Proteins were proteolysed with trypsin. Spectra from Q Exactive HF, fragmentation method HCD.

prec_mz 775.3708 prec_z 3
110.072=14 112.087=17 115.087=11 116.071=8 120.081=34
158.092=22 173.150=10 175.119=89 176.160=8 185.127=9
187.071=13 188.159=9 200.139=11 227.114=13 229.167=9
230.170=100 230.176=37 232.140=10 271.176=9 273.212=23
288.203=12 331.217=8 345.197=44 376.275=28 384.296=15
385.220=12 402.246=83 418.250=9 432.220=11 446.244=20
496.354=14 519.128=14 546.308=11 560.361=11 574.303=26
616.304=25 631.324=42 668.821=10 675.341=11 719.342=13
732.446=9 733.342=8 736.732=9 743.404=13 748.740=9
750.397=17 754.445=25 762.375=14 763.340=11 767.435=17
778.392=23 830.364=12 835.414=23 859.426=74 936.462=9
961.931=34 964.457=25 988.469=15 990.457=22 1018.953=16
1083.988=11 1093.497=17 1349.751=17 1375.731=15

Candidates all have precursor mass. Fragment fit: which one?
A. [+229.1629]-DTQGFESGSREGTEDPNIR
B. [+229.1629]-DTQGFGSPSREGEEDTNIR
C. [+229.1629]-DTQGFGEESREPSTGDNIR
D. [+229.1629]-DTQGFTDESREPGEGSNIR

C ([+229.1629]-DTQGFGEESREPSTGDNIR). Matching b and y ions: 11 for A, 12 for B, 21 for C and 13 for D.

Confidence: 0.99
Assignments:
mz,ion
112.09,immonium R-NH3
120.08,immonium F
158.09,y1-NH3
175.12,y1
187.07,internal GE
230.17,cleaved tag
271.18,y2-NH3
288.20,y2
345.20,b1
385.22,y3-NH3
402.25,y3
418.25,a2
446.24,b2
546.31,a3
574.30,b3
616.30,y11^2+
631.32,b4
668.82,b10^2+
675.34,y6
733.34,b11^2+
750.40,a5
762.38,y7
778.39,b5
835.41,b6
859.43,y8
936.46,a7
961.93,b16^2+
964.46,b7
988.47,y9
990.46,y18^2+
1018.95,b17^2+
1093.50,b8